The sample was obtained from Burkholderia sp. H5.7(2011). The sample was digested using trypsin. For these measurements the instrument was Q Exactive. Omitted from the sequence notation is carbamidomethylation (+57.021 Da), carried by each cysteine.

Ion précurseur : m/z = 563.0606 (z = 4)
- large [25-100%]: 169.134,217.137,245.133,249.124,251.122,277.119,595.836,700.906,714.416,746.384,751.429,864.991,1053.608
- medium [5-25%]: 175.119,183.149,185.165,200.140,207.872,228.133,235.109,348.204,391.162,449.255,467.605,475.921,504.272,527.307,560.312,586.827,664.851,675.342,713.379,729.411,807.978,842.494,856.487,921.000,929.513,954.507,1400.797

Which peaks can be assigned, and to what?
175.119 -> y1 +R, 714.416 -> y6, 1053.608 -> y9 +PNK, 527.307 -> y9++, 595.836 -> y10++ +H, 1400.797 -> y12 +PL, 700.906 -> y12++, 467.605 -> y12+++, 751.429 -> y13++ +T, 807.978 -> y14++ +L, 864.991 -> y15++ +N, 929.513 -> y16++ +E, 245.133 -> b2 +IM, 586.827 -> y10-H2O++, 856.487 -> y15-NH3++, 921.000 -> y16-NH3++, 217.137 -> a2, 200.140 -> int(NL-CO), 228.133 -> int(NL), 249.124 -> int(FE-CO), 277.119 -> int(FE), 348.204 -> int(PLH), 391.162 -> int(FEN)

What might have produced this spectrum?
IMFENLTPLHPNKPLSLER (almost certain)

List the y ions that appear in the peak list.
y1, y6, y9, y10, y12, y13, y14, y15 and y16.

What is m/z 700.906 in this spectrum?
m/z 700.906 is identified as y12++, representing the last 12 residues (PLHPNKPLSLER), charge 2+.

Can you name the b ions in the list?
b2.

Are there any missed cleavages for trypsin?
None present.